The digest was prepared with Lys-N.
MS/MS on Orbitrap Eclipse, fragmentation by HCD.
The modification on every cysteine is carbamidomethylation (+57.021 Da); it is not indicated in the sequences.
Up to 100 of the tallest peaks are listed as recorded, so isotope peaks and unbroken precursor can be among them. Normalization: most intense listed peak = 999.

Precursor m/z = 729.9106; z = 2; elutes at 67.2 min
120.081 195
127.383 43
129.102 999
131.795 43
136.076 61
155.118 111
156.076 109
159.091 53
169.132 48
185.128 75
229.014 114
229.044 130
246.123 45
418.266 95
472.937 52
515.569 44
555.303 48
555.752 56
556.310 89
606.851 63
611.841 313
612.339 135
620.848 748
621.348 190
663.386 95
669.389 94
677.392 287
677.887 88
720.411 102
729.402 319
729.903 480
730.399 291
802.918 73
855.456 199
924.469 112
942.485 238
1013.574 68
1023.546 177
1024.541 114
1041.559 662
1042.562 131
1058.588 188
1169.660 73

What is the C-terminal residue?
S, serine.

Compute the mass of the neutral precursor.
1457.807 Da, the result of (m/z minus 1.00728) times 2.

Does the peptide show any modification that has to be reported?
No reportable modification.

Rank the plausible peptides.
KGIQEIADSVKALS - 99%

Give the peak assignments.
185.128  IA internal
418.266  y4
556.310  b5
611.841  b12-18^2+
612.339  b12-18^2+ iso1
620.848  b12^2+
621.348  b12^2+ iso1
669.389  b6
677.392  b13^2+
677.887  b13^2+ iso1
855.456  b8
924.469  b9-18
942.485  b9
1023.546  b10-18
1024.541  b10-18 iso1
1041.559  b10
1042.562  b10 iso1
1169.660  b11

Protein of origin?
Pyruvate dehydrogenase protein X component, mitochondrial (PDHX, O00330), residues 384 to 397.

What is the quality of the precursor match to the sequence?
Theory gives m/z 729.9118; the error is then -1.6 ppm.

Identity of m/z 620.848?
Ion b12^2+ is the peak at m/z 620.848: the first 12 residues (KGIQEIADSVKA), charge 2+.

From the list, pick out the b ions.
b5, b6, b8, b9, b10, b11, b12 and b13.